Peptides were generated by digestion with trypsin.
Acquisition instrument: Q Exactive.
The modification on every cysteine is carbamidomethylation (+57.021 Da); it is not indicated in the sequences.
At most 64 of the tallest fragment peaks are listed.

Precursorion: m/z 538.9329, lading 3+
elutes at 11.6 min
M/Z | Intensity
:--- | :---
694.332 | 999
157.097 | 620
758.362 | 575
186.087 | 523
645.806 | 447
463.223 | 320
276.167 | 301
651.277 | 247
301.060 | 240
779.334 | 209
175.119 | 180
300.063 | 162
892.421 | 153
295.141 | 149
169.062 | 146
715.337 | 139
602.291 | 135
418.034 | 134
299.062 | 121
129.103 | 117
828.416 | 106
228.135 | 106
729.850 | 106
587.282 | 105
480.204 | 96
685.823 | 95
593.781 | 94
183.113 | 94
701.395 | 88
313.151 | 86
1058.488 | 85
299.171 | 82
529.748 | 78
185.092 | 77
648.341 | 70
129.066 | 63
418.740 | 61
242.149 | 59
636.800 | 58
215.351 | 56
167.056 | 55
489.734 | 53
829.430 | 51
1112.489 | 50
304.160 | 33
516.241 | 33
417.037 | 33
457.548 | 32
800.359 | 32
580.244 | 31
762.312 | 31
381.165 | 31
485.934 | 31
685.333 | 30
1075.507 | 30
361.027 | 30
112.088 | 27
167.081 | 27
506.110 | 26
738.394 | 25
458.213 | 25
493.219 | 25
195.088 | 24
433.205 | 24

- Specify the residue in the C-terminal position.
  It is arginine (R).

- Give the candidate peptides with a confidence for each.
  VGAPSQPGASDRSETR, confident

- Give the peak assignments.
  imm(R-NH3) 112.09, int GA 129.07, a2 129.10, b2 157.10, int PS-H2O 167.08, y1 175.12, int PS 185.09, b3 228.14, y2 276.17, int PSQ-H2O 295.14, int PSQ 313.15, y13+++ 463.22, y9++ 489.73, y10-NH3++ 529.75, y11-NH3++ 593.78, y11++ 602.29, y12-H2O++ 636.80, y12++ 645.81, y5 648.34, y13-H2O++ 685.33, y13-NH3++ 685.82, y13++ 694.33, y14++ 729.85, y15++ 758.36, y10-NH3 1058.49, y10 1075.51
Another precursor seems to contribute: GQIQAM[Oxidation]EER/2 at m/z 539.25, with b2 186.09, b3 299.17, y2 304.16, y3 433.21, y4 580.24, y5 651.28, y6 779.33, y7 892.42